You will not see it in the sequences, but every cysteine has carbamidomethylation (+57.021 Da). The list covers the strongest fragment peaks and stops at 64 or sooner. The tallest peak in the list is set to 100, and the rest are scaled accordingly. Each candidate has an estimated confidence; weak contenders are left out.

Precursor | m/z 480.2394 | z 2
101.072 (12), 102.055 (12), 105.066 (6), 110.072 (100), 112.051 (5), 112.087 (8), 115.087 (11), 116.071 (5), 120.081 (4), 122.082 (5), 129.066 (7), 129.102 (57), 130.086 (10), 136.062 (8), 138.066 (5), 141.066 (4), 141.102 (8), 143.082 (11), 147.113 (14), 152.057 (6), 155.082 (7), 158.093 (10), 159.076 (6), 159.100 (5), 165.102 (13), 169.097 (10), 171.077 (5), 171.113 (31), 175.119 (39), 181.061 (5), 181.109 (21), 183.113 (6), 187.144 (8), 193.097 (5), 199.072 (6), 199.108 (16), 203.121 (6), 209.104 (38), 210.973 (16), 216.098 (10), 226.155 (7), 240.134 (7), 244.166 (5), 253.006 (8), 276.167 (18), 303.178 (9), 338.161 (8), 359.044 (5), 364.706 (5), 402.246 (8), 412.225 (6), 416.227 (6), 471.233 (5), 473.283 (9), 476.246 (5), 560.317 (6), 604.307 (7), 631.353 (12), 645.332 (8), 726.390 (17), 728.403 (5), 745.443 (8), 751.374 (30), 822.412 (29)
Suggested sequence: HAFQAETR, probability 99%
Monoisotopic mass: 958.4621 Da | Precursor mass error: +2.3 ppm | Explained intensity: 44% | Bonds covered: 6 of 7 | From protein: Uncharacterized protein (BOX15_Mlig002182g31, A0A267EQX7) | Location: 99-106 | Organism: Macrostomum lignano | Residues whose order the peaks leave open: A5-E6
Annotated peaks: y1 (175.12) | y2 (276.17) | y4 (476.25) | y5 (604.31) | y6 (751.37) | y7 (822.41) | b2 (209.10) | y1-NH3 (158.09) | b3-H2O (338.16) | a2 (181.11) | p-H2O^2+ (471.23) | imm Q (101.07) | imm E (102.06) | imm H (110.07) | imm R-NH3 (112.09) | imm F (120.08)

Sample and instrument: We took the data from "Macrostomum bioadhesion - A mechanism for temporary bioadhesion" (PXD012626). Organism(s): Macrostomum lignano. Recorded for this sample: strain: DV1. Enzymatic digestion was performed using trypsin. Spectra were acquired by HCD fragmentation; the instrument was Q Exactive.